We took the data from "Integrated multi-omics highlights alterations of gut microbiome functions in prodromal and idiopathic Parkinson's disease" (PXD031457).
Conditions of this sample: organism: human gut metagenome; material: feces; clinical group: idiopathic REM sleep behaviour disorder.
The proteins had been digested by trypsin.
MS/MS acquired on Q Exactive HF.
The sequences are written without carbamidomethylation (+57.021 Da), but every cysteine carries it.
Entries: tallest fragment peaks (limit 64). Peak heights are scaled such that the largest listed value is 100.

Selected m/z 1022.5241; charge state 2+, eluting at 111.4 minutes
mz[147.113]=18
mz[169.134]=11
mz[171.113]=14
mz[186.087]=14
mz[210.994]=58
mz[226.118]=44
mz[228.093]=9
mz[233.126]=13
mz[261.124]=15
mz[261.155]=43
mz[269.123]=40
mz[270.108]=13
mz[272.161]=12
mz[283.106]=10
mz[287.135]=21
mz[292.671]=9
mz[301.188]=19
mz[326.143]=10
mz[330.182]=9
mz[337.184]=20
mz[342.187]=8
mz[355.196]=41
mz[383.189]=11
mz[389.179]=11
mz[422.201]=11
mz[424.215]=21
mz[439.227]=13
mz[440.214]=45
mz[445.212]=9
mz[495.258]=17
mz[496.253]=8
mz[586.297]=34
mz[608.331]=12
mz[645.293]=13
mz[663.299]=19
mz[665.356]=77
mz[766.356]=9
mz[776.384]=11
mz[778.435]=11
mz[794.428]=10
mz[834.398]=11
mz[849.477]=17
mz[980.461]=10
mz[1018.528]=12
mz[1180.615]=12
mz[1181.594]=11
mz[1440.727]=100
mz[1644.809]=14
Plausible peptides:
1. QGTIGFPYTTEAIGLAYNK (0.99)
Modified residues: none | Molecular formula: C94H142N22O29 | Theoretical neutral mass: 2043.0313 Da | Precursor mass error: +1.1 ppm | Order taken from the database: Q1-G2, G5-F6, P7-Y8, T9-E11
Identified fragments: [(147.113, "y1"), (261.155, "y2"), (424.215, "y3"), (495.258, "y4"), (608.331, "y5"), (665.356, "y6"), (778.435, "y7"), (849.477, "y8"), (1180.615, "y11"), (1440.727, "y13"), (1644.809, "y15"), (186.087, "b2"), (287.135, "b3"), (269.123, "b3-H2O"), (270.108, "b3-NH3"), (383.189, "b4-NH3"), (439.227, "b5-H2O"), (440.214, "b5-NH3"), (586.297, "b6-H2O"), (171.113, "IG internal"), (233.126, "PY-CO internal"), (261.124, "PY internal"), (272.161, "GTI internal")]